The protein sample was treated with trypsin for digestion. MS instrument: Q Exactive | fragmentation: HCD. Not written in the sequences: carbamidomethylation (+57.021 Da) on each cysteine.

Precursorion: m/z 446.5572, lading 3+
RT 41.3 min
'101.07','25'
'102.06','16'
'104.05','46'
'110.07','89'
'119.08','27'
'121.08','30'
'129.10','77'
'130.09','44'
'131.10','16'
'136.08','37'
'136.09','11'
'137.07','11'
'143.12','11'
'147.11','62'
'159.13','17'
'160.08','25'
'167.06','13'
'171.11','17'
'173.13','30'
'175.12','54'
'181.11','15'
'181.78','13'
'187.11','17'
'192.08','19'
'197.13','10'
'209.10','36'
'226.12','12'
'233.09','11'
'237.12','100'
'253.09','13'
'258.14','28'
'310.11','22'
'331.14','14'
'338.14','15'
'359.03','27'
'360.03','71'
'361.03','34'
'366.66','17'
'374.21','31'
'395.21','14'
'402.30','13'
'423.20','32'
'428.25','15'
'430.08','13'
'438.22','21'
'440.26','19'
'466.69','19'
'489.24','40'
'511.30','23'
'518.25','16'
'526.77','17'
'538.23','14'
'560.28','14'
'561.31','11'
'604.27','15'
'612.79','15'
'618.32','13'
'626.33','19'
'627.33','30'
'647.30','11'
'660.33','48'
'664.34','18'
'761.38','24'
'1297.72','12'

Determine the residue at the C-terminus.
R, arginine.

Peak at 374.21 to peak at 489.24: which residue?
Subtraction gives 115.03, which matches the residue mass of aspartate (D) (115.03).

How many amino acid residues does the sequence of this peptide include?
Residues: 12.

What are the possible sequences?
IGDHLQNADAQR
Probability correct: 99%

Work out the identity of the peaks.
{"110.07": "immonium H", "175.12": "y1", "489.24": "y4", "423.20": "b4", "374.21": "y3", "258.14": "a3", "101.07": "immonium Q", "310.11": "internal-GDH", "664.34": "b6", "171.11": "b2", "518.25": "b10(2+)", "604.27": "y11-NH3(2+)", "612.79": "y11(2+)", "560.28": "y5", "395.21": "a4", "143.12": "a2"}

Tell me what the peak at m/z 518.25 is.
The ion b10(2+) gives the peak at m/z 518.25; it corresponds to the first 10 residues (IGDHLQNADA), charge 2+.

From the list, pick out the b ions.
b2, b4, b6 and b10.

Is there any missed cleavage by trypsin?
No missed cleavages.